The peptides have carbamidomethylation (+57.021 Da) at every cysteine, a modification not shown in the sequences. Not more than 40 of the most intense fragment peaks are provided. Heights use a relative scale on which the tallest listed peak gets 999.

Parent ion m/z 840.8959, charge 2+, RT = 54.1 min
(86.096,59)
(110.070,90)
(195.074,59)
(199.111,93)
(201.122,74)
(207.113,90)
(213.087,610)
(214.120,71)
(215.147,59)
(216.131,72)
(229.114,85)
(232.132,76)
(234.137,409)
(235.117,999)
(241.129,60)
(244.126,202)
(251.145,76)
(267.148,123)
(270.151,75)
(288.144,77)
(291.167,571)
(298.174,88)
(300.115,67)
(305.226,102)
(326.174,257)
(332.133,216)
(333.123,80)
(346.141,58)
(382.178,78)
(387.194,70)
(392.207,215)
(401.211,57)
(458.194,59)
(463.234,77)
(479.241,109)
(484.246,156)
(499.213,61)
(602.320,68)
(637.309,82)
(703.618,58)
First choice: HPDLASFFESASTGSK
Chance of being right: 90%
Modified residues: none
Calculated monoisotopic mass: 1679.7791 Da
Error: -1.1 ppm
Matched intensity: 54%
Bond coverage: 6 of 15
Source protein: Fibrinogen alpha chain (FGA, A0ABI7Z0H7)
Residues: 552-567
Peak identities:
291.167  y3 +GSK
392.207  y4 +T
479.241  y5 +S
637.309  y7 +SA
235.117  b2 +HP
463.234  b4 +DL
216.131  y2-18
332.133  b3-18
201.122  int(DL-28)
213.087  int(PD)
229.114  int(DL)
86.096  immonium L/I
110.070  immonium H

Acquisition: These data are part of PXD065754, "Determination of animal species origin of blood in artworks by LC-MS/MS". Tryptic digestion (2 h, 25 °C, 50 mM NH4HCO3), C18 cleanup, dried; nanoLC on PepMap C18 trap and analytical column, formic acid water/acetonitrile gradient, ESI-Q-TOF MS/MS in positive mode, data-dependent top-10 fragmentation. Proteins were subjected to digestion with trypsin. These spectra were measured on timsTOF HT.